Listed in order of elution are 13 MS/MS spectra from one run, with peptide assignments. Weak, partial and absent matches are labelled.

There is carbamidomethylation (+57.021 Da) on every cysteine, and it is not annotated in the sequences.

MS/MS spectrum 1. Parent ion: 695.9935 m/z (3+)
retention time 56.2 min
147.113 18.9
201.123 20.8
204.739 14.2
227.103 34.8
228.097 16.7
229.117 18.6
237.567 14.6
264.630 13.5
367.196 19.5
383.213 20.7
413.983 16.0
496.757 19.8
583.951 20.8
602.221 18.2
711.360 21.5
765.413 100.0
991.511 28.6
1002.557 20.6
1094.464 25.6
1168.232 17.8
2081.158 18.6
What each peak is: y1 +K 147.113 | y3 +YG 367.196 | y7 765.413 | y7++ 383.213 | y9 +PE 991.511 | b10 1094.464 | b3-H2O 228.097 | int. PE 227.103
First choice: GTSPYKEDDTPEPSTIYGK isolated at M+1
Estimated probability: 0.60
Neutral mass: 2084.959 Da (M+1 peak)

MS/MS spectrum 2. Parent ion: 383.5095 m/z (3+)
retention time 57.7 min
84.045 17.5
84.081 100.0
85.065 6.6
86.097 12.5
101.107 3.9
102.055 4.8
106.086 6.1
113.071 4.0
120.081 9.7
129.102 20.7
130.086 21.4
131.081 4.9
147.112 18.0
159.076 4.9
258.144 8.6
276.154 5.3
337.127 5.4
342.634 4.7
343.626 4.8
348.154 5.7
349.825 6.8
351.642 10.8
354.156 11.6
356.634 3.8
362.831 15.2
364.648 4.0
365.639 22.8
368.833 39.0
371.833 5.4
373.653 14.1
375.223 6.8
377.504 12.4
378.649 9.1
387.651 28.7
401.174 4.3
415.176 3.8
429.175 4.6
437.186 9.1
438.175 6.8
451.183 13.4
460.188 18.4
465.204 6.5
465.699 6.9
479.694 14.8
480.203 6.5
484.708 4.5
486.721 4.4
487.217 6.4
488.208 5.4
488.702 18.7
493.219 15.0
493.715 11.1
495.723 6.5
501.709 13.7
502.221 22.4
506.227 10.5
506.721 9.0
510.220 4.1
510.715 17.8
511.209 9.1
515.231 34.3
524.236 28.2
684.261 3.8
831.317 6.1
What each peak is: y1 +K 147.112 | y2 +E 276.154 | y3 +V 375.223 | y8++ 495.723 | y9++ +G 524.236 | y9+++ 349.825 | b2 +TG 159.076 | y1-H2O 129.102 | y1-NH3 130.086 | y2-H2O 258.144 | y8-H2O++ 486.721 | y9-H2O++ 515.231 | a2 131.081 | precursor-H2O+++ 377.504 | imm. E-H2O 84.045 | imm. K-NH3 84.081 | imm. K 101.107 | imm. E 102.055 | imm. F 120.081
First choice: TGTVTFEVEK with a calcium ion in place of two protons (+37.947 Da); the site is not settled
Estimated probability: 0.90
Protein match: Large ribosomal subunit protein uL1 (rplA, A0ABM5M3P5)
Neutral mass: 1147.507 Da

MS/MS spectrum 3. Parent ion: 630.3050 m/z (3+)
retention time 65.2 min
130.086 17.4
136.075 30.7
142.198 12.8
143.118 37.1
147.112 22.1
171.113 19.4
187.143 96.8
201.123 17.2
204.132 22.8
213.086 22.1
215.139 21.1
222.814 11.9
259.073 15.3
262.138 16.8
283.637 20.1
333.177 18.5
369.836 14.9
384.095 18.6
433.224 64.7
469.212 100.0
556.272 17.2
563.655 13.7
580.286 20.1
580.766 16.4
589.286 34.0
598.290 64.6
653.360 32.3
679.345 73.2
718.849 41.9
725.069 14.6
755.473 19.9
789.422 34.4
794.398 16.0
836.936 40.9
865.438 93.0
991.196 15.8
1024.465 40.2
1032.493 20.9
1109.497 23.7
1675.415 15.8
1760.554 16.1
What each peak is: y1 +K 147.112 | y2 +G 204.132 | y6 653.360 | y8 +PD 865.438 | y8++ 433.224 | y10 +ED 1109.497 | b2 +M[+15.9949]E[-18.0106] 259.073 | b4 +PL 469.212 | b6 +PL 679.345 | b9 +TED 1024.465 | y1-NH3 130.086 | int. LT-CO 187.143 | int. DP 213.086 | int. LT 215.139 | imm. Y 136.075
First choice: M[+15.9949]E[-18.0106]PLPLTEDPDYKGTGK
Estimated probability: 0.90
Chemical formula: C83H129N19O29S
Protein match: NAD(P)-dependent dehydrogenase (BATR1942_02325, A0ABM5LUN3)
Neutral mass: 1887.893 Da

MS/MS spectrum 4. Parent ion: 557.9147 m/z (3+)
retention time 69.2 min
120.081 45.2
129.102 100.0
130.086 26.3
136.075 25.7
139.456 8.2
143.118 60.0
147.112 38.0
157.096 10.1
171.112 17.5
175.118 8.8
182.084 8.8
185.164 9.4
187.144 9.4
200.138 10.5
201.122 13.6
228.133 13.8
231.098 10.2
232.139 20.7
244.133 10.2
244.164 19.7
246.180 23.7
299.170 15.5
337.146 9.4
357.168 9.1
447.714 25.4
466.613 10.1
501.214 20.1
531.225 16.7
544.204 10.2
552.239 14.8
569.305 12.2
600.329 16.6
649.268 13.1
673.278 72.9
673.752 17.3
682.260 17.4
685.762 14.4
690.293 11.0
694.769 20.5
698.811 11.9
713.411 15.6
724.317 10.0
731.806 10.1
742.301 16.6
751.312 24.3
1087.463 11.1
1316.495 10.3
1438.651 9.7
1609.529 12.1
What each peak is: y1 +R 175.118 | y2 +G 232.139 | y6 649.268 | y12++ 694.769 | y13++ +I 751.312 | y13+++ 501.214 | b2 +AV 171.112 | b8++ 447.714 | y12-H2O++ 685.762 | y13-H2O++ 742.301 | a2 143.118 | precursor-NH3+++ 552.239
First choice: AVISEVEKEMNGDGR with a calcium ion in place of two protons (+37.947 Da) (unlocalised)
Estimated probability: 0.40
Neutral mass: 1670.722 Da

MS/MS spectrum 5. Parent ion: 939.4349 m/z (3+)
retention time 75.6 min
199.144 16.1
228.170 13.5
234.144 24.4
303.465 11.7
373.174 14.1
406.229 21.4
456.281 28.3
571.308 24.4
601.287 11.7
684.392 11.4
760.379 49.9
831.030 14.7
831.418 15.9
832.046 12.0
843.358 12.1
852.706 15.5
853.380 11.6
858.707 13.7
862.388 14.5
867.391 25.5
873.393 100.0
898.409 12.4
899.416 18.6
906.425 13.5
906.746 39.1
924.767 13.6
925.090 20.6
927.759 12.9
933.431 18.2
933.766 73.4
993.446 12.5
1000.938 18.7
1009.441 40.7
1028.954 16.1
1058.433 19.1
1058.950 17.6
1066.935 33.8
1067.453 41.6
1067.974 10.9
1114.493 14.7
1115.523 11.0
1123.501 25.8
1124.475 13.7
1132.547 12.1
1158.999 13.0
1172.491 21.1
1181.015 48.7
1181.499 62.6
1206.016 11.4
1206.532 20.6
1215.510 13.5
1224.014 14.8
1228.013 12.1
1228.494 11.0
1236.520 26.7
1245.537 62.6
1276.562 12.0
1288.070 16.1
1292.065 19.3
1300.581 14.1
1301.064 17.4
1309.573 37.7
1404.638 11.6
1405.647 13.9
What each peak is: y2 +SK 234.144 | y4 +TA 406.229 | y7 +PQE 760.379 | y8 +A 831.418 | y11 +ETA 1132.547 | y21++ 1066.935 | y22++ +I 1123.501 | y23++ +D 1181.015 | y24++ +E 1245.537 | y25++ +K 1309.573 | y25+++ 873.393 | b2 +VV 199.144 | b4 +KE 456.281 | b5 +D 571.308 | b6 +I 684.392 | b19++ 993.446 | b20++ +A 1028.954 | b23++ +PQE 1206.016 | b25++ +TA 1292.065 | y11-NH3 1115.523 | y21-NH3++ 1058.433 | y22-H2O++ 1114.493 | y23-NH3++ 1172.491 | y24-H2O++ 1236.520 | y25-H2O++ 1300.581 | y25-NH3++ 1301.064 | b17-H2O++ 898.409 | precursor-H2O+++ 933.431 | precursor-NH3+++ 933.766 | int. VK 228.170 | int. KED 373.174
First choice: VVKEDIDSFVNGGASQETAAPQETASK, carrying a calcium ion in place of two protons (+37.947 Da) at an undetermined site
Estimated probability: 0.40
Neutral mass: 2815.283 Da

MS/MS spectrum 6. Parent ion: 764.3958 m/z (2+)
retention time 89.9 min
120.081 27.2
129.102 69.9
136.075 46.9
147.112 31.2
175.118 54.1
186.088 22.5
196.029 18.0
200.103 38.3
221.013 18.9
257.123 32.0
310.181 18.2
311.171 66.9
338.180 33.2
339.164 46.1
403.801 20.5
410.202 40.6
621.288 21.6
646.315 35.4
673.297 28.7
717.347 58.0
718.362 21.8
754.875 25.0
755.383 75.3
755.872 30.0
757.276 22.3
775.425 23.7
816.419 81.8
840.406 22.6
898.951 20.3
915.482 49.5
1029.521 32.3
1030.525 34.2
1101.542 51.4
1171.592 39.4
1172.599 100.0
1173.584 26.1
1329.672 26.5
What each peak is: y1 +R 175.118 | y5 646.315 | y6 +A 717.347 | y7 +V 816.419 | y8 +V 915.482 | y9 +N[+0.9840] 1030.525 | y10 +A 1101.542 | y11 +A 1172.599 | b2 +QA 200.103 | b3 +G 257.123 | b4-H2O 338.180 | b4-NH3 339.164 | b5-NH3 410.202 | precursor-H2O++ 755.383 | precursor-NH3++ 755.872
First choice: QAGVAAN[+0.9840]VVAEINDR
Estimated probability: 0.85
Chemical formula: C63H106N20O24
Protein match: Pyruvate dehydrogenase (E1 subunit beta) (BATR1942_05065, A0ABN3ZBK5)
Neutral mass: 1526.777 Da

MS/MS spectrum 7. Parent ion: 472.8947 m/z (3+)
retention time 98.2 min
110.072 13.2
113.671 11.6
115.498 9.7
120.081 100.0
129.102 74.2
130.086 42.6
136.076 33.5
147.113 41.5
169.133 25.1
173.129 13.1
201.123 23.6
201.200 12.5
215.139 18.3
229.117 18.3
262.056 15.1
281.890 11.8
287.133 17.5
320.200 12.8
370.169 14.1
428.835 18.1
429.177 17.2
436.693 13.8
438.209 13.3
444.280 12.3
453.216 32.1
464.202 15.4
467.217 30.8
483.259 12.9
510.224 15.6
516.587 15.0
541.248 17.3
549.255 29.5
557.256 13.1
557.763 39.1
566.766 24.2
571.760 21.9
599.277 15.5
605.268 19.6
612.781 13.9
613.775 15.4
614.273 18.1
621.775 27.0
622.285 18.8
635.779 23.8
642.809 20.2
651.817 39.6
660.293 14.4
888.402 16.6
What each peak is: y1 +K 147.113 | y8++ 510.224 | y9++ +I 566.766 | y11++ +GL 651.817 | y1-H2O 129.102 | y1-NH3 130.086 | y9-H2O++ 557.763 | y11-H2O++ 642.809 | precursor-NH3+++ 467.217 | imm. F 120.081
First choice: NGLIEQFSLTEK with a calcium ion in place of two protons (+37.947 Da); the site is not settled
Estimated probability: 0.30
Neutral mass: 1415.662 Da

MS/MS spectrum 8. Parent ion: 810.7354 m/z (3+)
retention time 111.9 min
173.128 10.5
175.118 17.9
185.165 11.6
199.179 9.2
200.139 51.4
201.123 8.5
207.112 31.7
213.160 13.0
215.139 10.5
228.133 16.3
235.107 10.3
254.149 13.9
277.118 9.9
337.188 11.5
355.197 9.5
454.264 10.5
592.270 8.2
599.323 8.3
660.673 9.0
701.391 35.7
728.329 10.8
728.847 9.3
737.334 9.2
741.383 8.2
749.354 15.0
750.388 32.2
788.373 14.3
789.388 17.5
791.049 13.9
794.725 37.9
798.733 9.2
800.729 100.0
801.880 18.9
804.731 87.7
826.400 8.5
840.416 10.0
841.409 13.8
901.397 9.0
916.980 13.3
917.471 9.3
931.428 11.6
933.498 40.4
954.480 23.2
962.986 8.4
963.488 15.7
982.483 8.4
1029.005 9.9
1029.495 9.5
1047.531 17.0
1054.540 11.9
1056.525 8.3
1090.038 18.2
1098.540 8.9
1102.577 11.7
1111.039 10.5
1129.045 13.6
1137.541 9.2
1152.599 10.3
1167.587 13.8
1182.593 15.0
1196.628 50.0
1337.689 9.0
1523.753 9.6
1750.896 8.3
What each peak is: -
First choice: no peptide assigned
Neutral mass: 2429.184 Da

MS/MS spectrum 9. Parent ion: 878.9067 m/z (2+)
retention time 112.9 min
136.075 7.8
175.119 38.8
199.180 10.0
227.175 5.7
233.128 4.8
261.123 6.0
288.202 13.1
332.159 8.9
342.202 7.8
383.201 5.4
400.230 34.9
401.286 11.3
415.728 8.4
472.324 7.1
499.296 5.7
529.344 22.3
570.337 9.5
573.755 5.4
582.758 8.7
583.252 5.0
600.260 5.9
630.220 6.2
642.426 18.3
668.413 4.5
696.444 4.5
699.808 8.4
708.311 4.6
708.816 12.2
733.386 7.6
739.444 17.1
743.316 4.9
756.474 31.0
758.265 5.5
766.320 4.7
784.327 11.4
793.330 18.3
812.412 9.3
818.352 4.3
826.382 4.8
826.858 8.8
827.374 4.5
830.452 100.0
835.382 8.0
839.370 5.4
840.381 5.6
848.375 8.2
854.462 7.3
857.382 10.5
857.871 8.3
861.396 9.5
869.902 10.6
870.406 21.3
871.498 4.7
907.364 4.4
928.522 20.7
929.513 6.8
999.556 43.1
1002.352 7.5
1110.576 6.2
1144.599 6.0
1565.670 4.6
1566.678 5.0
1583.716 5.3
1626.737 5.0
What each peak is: -
First choice: no peptide assigned
Neutral mass: 1755.799 Da

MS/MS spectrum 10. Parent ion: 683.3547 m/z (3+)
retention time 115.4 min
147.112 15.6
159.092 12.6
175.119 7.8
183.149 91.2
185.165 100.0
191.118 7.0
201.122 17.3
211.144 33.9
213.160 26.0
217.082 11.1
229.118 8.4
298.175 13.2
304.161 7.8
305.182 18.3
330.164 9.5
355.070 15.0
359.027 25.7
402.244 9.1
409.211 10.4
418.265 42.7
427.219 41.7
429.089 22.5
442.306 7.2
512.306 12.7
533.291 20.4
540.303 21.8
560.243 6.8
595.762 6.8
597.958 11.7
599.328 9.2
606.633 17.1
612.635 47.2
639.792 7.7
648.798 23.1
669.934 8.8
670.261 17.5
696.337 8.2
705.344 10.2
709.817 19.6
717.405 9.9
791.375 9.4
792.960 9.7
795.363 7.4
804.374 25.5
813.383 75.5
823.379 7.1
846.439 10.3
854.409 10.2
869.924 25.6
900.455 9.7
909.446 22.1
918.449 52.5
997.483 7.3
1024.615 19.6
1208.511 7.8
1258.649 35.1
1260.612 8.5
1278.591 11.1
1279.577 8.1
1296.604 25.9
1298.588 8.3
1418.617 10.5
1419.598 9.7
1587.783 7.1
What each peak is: y1 +K 147.112 | y3 +GT 305.182 | y4 +I 418.265 | y5 +D 533.291 | y7 +AI 717.405 | y9 +LE[+37.9469] 997.483 | y12 +PSD 1296.604 | y12++ 648.798 | y13++ +I 705.344 | y15++ +SE 813.383 | y16++ +I 869.924 | y17++ +P 918.449 | y17+++ 612.635 | b2 +IV 213.160 | y4-NH3++ 201.122 | y12-H2O 1278.591 | y12-NH3 1279.577 | y12-H2O++ 639.792 | y13-H2O++ 696.337 | y15-H2O++ 804.374 | y17-H2O++ 909.446 | a2 185.165 | int. PI-CO 183.149 | int. PI 211.144 | int. SE 217.082 | int. DL 229.118 | int. PIS 298.175 | int. ISE 330.164 | int. PISE 427.219 | int. PISEI 540.303
First choice: IVPISEIPSDLEAIDIGTK and a calcium ion in place of two protons (+37.947 Da), position not fixed by the fragments
Estimated probability: 0.90
Protein match: Phosphoglycerate kinase (pgk, A0ABM5M189)
Neutral mass: 2047.042 Da

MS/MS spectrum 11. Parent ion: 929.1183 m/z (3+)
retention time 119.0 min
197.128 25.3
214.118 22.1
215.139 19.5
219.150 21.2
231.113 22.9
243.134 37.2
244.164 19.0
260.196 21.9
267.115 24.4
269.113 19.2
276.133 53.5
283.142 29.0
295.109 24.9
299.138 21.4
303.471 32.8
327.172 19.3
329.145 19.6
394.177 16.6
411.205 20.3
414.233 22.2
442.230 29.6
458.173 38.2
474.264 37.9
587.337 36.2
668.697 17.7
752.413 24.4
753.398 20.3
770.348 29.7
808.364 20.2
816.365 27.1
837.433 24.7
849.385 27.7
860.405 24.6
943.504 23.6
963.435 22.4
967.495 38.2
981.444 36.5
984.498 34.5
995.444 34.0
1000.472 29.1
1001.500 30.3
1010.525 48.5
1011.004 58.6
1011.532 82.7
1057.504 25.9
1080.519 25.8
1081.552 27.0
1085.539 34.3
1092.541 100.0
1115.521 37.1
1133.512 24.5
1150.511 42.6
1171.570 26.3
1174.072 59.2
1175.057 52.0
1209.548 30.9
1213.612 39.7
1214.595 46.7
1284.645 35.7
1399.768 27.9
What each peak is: y2 +IK 260.196 | y4++ +QV 244.164 | y17++ 967.495 | y18++ +S 1011.004 | y19++ +Y 1092.541 | y20++ +Y 1174.072 | b3 +AGF 276.133
First choice: AGFYYYSPSENSLLLVNNIDQVIK with a calcium ion in place of two protons (+37.947 Da); the site is not settled
Estimated probability: 0.40
Neutral mass: 2784.333 Da

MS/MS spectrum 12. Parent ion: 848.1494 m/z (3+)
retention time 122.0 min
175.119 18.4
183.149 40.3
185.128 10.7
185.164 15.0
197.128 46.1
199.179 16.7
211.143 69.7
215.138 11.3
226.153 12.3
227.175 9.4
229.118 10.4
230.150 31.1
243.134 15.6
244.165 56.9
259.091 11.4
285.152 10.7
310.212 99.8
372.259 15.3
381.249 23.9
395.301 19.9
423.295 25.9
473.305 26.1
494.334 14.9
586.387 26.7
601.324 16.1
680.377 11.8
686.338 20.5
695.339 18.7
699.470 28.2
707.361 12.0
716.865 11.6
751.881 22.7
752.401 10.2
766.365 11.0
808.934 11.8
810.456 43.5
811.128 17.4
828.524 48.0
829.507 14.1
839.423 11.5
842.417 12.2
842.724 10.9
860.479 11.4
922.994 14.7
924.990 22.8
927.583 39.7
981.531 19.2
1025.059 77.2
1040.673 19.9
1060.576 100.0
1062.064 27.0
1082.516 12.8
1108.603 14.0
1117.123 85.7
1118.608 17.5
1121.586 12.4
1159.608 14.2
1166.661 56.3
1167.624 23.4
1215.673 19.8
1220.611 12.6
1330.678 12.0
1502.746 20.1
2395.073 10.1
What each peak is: y2 +PK 244.165 | y3 +K 372.259 | y4 +T 473.305 | y5 +L 586.387 | y6 +I 699.470 | y7 +E 828.524 | y8 +V 927.583 | y9 +L 1040.673 | y15++ 860.479 | y16++ +E 924.990 | y17++ +L 981.531 | y18++ +S 1025.059 | y19++ +A 1060.576 | y20++ +I 1117.123 | y21++ +V 1166.661 | y22+++ +P 810.456 | b2 +LP 211.143 | b3 +V 310.212 | b4 +I 423.295 | b5 +A 494.334 | b12 1330.678 | b14 +TA 1502.746 | y2-H2O 226.153 | y20-NH3++ 1108.603 | a2 183.149 | a4 395.301 | int. IA 185.128 | int. PV 197.128 | int. IL-CO 199.179 | int. LT 215.138 | int. IL 227.175 | int. VE 229.118 | int. TK 230.150 | int. LE 243.134 | int. PVIA 381.249
First choice: LPVIASLEQLDETALVEILTKPK + a sodium ion in place of a proton (+21.982 Da) (site open)
Estimated probability: 0.90
Protein match: ATP-dependent Clp protease ATP-binding subunit ClpX (clpX, A0ABM5LZN5)
Neutral mass: 2541.426 Da

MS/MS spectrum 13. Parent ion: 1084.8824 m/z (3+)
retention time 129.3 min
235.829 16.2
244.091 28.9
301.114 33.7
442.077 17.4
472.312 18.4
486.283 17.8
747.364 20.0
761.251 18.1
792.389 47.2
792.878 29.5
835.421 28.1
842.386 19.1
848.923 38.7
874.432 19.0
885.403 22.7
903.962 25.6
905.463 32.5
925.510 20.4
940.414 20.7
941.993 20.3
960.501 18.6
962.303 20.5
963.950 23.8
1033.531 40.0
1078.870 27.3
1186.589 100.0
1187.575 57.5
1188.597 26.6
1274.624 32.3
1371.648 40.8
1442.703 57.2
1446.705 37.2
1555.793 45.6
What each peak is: y9 960.501 | y11 +PE 1186.589 | y13 +NA 1371.648 | y14 +A 1442.703 | y15 +L 1555.793 | b2 +NE 244.091 | b3 +G 301.114 | b13 1446.705 | b14++ +H 792.389 | b15++ +L 848.923 | b16++ +L 905.463 | b19++ +ANA 1033.531 | precursor-NH3+++ 1078.870
First choice: NEGFKELLDTLADHLLANAPESVEEALGQK isolated at M+1
Estimated probability: 0.90
Chemical formula: C142H227N37O50
Protein match: Elongation factor Ts (tsf, A0ABM5LWE4)
Neutral mass: 3251.625 Da (M+1 peak)

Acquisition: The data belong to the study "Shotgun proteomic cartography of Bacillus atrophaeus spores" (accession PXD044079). Biological source: Bacillus atrophaeus ATCC 9372. Shotgun proteomics was used to catalogue the proteome of Bacillus atrophaeus spores, a biological indicator used to test decontamination procedures. Four spore protein samples were analysed. Recorded for this sample: strain: ATCC 9372; material: spores; extract: SDS-PAGE single band, trypsin digest. Digestion was done with trypsin. Instrument for these spectra: Q Exactive HF.